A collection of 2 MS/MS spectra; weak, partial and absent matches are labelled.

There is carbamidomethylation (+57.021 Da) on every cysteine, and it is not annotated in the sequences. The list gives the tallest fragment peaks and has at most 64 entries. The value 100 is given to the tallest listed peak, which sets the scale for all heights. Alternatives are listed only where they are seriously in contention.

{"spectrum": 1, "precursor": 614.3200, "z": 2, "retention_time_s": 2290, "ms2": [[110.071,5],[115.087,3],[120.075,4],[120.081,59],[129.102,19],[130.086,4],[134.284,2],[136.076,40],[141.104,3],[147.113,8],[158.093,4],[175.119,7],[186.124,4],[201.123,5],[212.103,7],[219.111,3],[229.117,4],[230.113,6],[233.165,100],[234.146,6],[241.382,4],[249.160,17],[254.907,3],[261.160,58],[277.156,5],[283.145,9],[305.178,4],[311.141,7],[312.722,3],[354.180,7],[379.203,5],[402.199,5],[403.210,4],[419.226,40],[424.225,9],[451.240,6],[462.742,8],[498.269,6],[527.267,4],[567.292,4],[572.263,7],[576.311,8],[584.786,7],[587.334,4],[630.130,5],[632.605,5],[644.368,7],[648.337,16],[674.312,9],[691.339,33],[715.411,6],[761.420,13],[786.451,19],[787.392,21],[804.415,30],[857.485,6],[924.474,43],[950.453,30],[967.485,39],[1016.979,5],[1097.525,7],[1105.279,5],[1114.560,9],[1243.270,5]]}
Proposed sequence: IFYIDRN(deam)ASK, 70%; else IFYIDR(cit)NASK, 30%
These differ only in where the modification sits.
Explained peaks, taking the likeliest candidate: 120.081 imm. F; 129.102 y1-H2O; 130.086 y1-NH3; 136.076 imm. Y; 147.113 y1; 201.123 ID-CO internal; 229.117 ID internal; 233.165 a2; 234.146 y2; 249.160 YI-CO internal; 261.160 b2; 277.156 YI internal; 283.145 FY-CO internal; 305.178 y3; 311.141 FY internal; 402.199 y4-H2O; 424.225 b3; 576.311 y5; 674.312 y6-NH3; 691.339 y6; 787.392 y7-NH3; 804.415 y7; 950.453 y8-NH3; 967.485 y8; 1097.525 y9-NH3; 1114.560 y9

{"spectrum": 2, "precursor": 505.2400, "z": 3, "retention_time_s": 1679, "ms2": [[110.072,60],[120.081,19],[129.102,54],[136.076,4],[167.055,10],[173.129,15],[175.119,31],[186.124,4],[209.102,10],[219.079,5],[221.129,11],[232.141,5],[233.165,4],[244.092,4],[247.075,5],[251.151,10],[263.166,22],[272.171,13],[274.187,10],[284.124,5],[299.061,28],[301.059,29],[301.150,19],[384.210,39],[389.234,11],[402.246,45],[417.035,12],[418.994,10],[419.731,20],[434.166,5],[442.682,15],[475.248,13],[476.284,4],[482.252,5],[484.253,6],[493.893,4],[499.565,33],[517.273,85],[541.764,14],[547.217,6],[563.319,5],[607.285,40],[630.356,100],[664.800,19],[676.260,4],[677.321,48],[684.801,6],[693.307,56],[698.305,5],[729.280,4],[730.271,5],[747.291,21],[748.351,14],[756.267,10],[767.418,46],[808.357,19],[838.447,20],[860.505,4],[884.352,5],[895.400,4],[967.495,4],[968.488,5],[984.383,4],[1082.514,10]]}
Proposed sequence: KGN(deam)MDEAHIDQVR, 99%
Explained peaks: 110.072 imm. H; 175.119 y1; 186.124 b2; 209.102 AH internal; 219.079 N(deam)M-CO internal; 244.092 DQ internal; 247.075 N(deam)M internal; 251.151 HI internal; 274.187 y2; 284.124 b3-NH3; 301.150 b3; 384.210 y6²⁺; 402.246 y3; 419.731 y7²⁺; 434.166 b8-NH3²⁺; 442.682 b8²⁺; 475.248 y8-H2O²⁺; 484.253 y8²⁺; 499.565 precursor-NH3³⁺; 517.273 y4; 541.764 y9²⁺; 547.217 b5; 607.285 y10²⁺; 630.356 y5; 664.800 y11²⁺; 676.260 b6; 684.801 y12-NH3²⁺; 693.307 y12²⁺; 729.280 b7-H2O; 730.271 b7-NH3; 747.291 b7; 767.418 y6; 838.447 y7; 884.352 b8; 967.495 y8; 1082.514 y9

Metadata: The specimen is from Homo sapiens. Proteins were cut into peptides with trypsin. Fragmentation mode: HCD.